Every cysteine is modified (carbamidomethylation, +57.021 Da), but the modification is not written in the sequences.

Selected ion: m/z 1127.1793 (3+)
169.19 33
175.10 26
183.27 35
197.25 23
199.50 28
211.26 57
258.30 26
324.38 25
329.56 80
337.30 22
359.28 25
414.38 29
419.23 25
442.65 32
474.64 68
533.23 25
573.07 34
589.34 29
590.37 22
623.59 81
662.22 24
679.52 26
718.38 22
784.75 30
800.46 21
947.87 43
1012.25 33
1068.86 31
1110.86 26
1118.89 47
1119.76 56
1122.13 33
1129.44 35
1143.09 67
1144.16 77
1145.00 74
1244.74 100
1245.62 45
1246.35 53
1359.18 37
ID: AAADLM(ox)TYCDAHACEDPLITPVPTSENPFR with an M+1 precursor
Confidence: medium, 80%
Other candidates: other (very low, 20%)
Neutral mass: 3378.516 Da (M+1 peak)
Fragment matches: 1244.74: y11 | 329.56: b4 | 474.64: y8++ | 1118.89: b20++ | 1245.62: y11 13C | 947.87: y8 | 1359.18: b25++ | 442.65: b5 | 784.75: b14++ or y14++ | 414.38: a5 | 589.34: b6 | 175.10: y1 | 679.52: y12++ | 419.23: y3 | 533.23: y4

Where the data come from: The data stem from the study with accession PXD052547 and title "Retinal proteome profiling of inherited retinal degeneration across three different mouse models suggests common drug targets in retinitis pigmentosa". The sample was sourced from Mus musculus. Conditions of this sample: material: retina; genotype: RhoP23H/WT heterozygous; health: retinitis pigmentosa model (autosomal dominant). Cleavage enzyme: trypsin. The peptide ions were fragmented by HCD; the mass spectrometer was Orbitrap Fusion Lumos. Fragments were measured at unit resolution, so match them within 0.5 m/z.